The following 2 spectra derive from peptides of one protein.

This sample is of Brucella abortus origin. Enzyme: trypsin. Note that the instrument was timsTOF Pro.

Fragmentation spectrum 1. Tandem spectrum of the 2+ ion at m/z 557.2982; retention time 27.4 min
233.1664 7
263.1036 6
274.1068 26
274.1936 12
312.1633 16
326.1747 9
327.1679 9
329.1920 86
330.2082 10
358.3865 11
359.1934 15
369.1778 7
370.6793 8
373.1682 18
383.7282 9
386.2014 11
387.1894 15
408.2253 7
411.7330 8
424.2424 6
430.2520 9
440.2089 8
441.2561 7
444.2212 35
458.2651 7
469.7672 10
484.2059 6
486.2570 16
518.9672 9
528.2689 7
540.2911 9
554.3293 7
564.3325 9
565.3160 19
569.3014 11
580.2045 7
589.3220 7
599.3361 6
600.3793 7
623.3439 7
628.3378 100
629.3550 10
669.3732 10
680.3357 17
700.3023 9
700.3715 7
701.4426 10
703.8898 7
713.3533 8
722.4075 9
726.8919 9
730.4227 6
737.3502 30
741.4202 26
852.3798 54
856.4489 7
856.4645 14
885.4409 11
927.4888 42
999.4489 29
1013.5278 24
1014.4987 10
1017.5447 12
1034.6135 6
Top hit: VSADIALDPGR
How sure: confident, 99%
Peaks accounted for:
312.1633 y3-NH3
329.1920 y3
373.1682 b4
444.2212 y4
486.2570 b5
628.3378 y6
741.4202 y7
856.4489 y8
927.4888 y9

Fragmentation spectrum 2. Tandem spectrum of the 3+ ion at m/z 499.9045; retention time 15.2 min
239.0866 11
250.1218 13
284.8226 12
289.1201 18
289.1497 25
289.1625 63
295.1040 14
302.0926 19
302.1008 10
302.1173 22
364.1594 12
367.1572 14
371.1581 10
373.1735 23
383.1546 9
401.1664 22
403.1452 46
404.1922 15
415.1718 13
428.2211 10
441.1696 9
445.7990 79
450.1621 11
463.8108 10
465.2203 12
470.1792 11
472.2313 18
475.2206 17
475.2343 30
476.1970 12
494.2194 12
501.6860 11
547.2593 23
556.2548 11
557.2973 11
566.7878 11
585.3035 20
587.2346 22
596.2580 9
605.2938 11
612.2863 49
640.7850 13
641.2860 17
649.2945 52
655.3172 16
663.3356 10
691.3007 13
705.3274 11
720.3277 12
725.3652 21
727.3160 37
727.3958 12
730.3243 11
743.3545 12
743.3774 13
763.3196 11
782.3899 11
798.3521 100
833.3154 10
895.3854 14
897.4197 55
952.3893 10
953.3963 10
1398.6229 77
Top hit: VTGEDVVADHADNR
How sure: confident, 99%
Peaks accounted for:
289.1625 y2
302.1008 internal-GED
364.1594 y6++
401.1664 internal-GEDV
403.1452 internal-TGED
404.1922 y3
475.2206 y4
494.2194 parent-NH3+++
547.2593 y10-H2O++
556.2548 y10++
596.2580 b12-H2O++
612.2863 y5
640.7850 y12-NH3++
641.2860 y12-NH3++ isotope
649.2945 y12++
691.3007 y13-NH3++
727.3160 y6
798.3521 y7
897.4197 y8
1398.6229 y13

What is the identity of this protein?
Bacterial surface antigen (D15) domain-containing protein (BruAb1_0048, Q57FW8).

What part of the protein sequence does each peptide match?
VTGEDVVADHADNR (207-220), VSADIALDPGR (221-231).

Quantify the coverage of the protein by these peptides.
25 of 639 residues, which is 4%.